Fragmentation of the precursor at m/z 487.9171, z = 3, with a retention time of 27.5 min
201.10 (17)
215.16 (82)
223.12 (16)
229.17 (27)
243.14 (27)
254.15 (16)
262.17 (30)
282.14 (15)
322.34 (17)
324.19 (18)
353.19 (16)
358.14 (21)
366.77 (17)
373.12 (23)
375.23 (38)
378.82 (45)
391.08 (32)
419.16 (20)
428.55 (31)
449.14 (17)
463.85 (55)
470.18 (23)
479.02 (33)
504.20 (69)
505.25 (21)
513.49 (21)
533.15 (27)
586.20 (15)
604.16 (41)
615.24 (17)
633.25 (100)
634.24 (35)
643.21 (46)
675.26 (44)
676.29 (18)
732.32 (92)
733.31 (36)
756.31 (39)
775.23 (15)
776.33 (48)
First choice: EGSYVAVIGHTGSGK (prob. 99%)
Precursor error: +2.4 ppm; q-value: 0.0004; Measured neutral mass: 1460.729 Da; Order taken from the database: E1-Y4, G9-H10, T11-K15
Ions assigned: y7+++ (215.16) | y7++ (322.34) | y8++ (378.82) | b4-H2O or y9-H2O++ (419.16) | y9++ (428.55) | y5 (449.14) | y10++ (463.85) | y11++ (513.49) | y6 or b12++ (586.20) | y7 (643.21) | y8 (756.31)

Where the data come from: The sample is from Bacillus subtilis subsp. subtilis NCIB 3610 = ATCC 6051 = DSM 10. Conditions of this sample: strain: NCIB 3610; material: pellicle biofilm cells; time: 28 h. Cleaved with trypsin. Acquired with HCD fragmentation. Fragment masses are of low resolution, good to about 0.5 m/z.